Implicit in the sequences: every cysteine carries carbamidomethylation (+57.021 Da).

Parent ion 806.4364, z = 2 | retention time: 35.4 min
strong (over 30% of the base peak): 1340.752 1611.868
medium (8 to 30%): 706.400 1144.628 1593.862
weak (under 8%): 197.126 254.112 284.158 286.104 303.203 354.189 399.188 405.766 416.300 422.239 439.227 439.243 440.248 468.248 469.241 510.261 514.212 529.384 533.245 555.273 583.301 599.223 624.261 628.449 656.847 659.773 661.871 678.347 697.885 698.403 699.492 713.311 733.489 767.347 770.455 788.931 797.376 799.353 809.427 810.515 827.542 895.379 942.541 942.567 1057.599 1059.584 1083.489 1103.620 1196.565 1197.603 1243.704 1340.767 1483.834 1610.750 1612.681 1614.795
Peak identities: 416.300 [y3 +LKR] | 529.384 [y4 +I] | 628.449 [y5 +V] | 699.492 [y6 +A] | 827.542 [y7 +Q] | 942.567 [y8 +D] | 1057.599 [y9 +D] | 1144.628 [y10 +S] | 1243.704 [y11 +V] | 1340.752 [y12 +P] | 706.400 [y13(2+) +A] | 468.248 [b5] | 555.273 [b6 +S] | 1083.489 [b11] | 1196.565 [b12 +I] | 810.515 [y7-NH3] | 405.766 [y7-NH3(2+)] | 661.871 [y12-H2O(2+)] | 697.885 [y13-NH3(2+)] | 254.112 [b3-H2O] | 895.379 [b9-H2O] | 440.248 [a5] | 1611.868 [precursor] | 284.158 [int. PVS] | 399.188 [int. PVSD] | 514.212 [int. PVSDD]
Proposed peptide: EAAPVSDDQAVILKR
Estimated confidence: 99%
Also possible: nothing close
Monoisotopic mass: 1610.8628 Da | Mass error: -2.8 ppm | Source protein: Two-component response regulator FixJ (fixJ, A0A0H3C6K9) | Protein positions: 124-138 | Taxon: Caulobacter vibrioides | Observed mass: 1610.858 Da | Residues the ladder does not order: E1-A2, L13-R15

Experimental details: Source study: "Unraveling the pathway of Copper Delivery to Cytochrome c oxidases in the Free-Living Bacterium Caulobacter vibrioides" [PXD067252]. Sampled organism(s): Caulobacter vibrioides NA1000. The sample: strain: NA1000; material: whole cells. Digest: trypsin. Instrument of acquisition: timsTOF Pro.